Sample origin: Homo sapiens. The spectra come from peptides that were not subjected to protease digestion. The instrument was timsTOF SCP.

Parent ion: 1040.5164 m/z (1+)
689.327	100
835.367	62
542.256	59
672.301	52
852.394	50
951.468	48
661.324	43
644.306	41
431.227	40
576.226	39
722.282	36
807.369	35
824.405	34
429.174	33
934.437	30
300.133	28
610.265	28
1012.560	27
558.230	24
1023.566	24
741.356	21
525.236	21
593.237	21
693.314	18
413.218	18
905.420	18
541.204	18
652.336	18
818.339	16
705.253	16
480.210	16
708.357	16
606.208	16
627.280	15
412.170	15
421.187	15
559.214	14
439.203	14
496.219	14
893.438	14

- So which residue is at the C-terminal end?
  Alanine, A.

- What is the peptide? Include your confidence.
  LENGQFYVA
Posterior probability: 99%

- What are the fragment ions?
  {"689.327": "b6", "835.367": "b7-NH3", "542.256": "b5", "672.301": "b6-NH3", "852.394": "b7", "951.468": "b8", "661.324": "a6", "824.405": "a7", "429.174": "internal-ENGQ", "934.437": "b8-NH3", "300.133": "internal-NGQ", "610.265": "y5-NH3", "525.236": "b5-NH3", "439.203": "internal-QFY", "496.219": "internal-GQFY"}

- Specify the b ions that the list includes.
  b5, b6, b7 and b8.

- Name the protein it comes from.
  Doublecortin domain-containing protein 2 (DCDC2, Q9UHG0), residues 201 to 209.

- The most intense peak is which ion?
  m/z 689.327, ion b6, the first 6 residues (LENGQF), charge 1+.

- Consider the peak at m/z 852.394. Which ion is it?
  The signal at m/z 852.394 corresponds to b7, namely the first 7 residues (LENGQFY), charge 1+.